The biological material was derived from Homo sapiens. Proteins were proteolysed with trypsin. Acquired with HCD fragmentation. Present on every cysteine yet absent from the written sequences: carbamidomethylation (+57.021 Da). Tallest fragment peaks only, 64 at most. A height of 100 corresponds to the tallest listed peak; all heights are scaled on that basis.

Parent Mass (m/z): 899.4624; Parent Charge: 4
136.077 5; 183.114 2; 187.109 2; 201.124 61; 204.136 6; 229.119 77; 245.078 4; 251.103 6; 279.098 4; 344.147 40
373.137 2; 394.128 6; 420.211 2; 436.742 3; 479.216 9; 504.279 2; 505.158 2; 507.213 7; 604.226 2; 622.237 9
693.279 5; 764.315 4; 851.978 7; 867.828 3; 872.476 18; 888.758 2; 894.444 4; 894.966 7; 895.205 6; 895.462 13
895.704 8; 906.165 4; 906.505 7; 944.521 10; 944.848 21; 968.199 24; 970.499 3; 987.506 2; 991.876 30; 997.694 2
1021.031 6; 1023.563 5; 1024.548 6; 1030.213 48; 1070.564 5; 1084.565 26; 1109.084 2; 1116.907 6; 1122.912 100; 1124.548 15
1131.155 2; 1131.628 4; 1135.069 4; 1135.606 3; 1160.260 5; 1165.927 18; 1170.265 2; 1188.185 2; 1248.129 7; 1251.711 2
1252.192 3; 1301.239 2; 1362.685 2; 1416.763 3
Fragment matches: y2+ +GK (204.136), y4+ +SE (420.211), y8+ (872.476), y8++ (436.742), y9+ +D (987.506), y15++ (851.978), y18++ +TLE (1023.563), y22++ (1251.711), y23++ +V (1301.239), y23+++ (867.828), y24+++ +D (906.165), y25+++ +D (944.521), y26+++ +A (968.199), y27+++ +A (991.876), y28+++ +D (1030.213), y29+++ +Y (1084.565), y30+++ +D (1122.912), y31+++ +E (1165.927), b2+ +VE (229.119), b3+ +D (344.147), b4+ +Y (507.213), b5+ +D (622.237), b6+ +A (693.279), b7+ +A (764.315), b22++ (1248.129), y2-NH3+ (187.109), b5-H2O+ (604.226), a2+ (201.124), a4+ (479.216), prec-H2O++++ (894.966), prec-NH3++++ (895.205), internal ED (245.078), internal DY-CO (251.103), internal DY (279.098), internal DAAD (373.137), internal DYD (394.128), imm(Y) (136.077), prec-NH3++++ isotope (895.462), y24+++ isotope (906.505), y25+++ isotope (944.848)
What it could be:
- VEDYDAADDVQLSKTLELRVAYLDPLELSEGK, 99%
Elemental formula: C158H252N38O57
Calculated monoisotopic mass: 3593.7989 Da
Share of listed intensity explained: 87%
Bond coverage: 17 of 31
Precursor neutral mass: 3593.820 Da
Stretches of unproven order: Q11-K14, T15-E17, L18-Y22, P25-L28, S29-E30, G31-K32